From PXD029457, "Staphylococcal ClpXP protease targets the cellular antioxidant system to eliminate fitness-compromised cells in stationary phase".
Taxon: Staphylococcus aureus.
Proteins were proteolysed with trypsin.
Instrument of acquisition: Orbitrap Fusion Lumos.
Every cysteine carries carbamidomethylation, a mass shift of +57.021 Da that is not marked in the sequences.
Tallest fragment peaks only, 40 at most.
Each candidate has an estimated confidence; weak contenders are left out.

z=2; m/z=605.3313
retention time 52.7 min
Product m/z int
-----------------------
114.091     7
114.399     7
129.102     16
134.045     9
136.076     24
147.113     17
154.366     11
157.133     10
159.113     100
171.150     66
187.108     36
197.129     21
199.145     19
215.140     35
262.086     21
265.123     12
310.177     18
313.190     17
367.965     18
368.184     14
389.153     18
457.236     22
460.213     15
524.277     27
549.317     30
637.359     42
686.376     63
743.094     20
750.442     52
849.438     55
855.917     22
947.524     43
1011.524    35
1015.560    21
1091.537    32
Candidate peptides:
#1 VVNM(ox)IIDVYK	almost certain
Modified residues: oxidation on M4
Molecular formula: C55H92N12O16S
Theoretical neutral mass: 1208.6475 Da
Explained intensity: 39%
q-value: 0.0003
Taxon: Staphylococcus aureus
Measured neutral mass: 1208.648 Da
Stretches of unproven order: D7-V8
Peak annotations: y1-H2O 129.102 | immonium Y 136.076 | y1 147.113 | a2 171.150 | b2 199.145 | y2 310.177 | b3 313.190 | y4 524.277 | y5 637.359 | y6 750.442 | y8-CH4SO 947.524 | y8 1011.524
Likely co-fragmented peptide: SVEIEYNQYHFQVR, 3+, precursor 604.63. Ions: b2 187.108 | y4 549.317 | y5 686.376 | y6 849.438 | y8 1091.537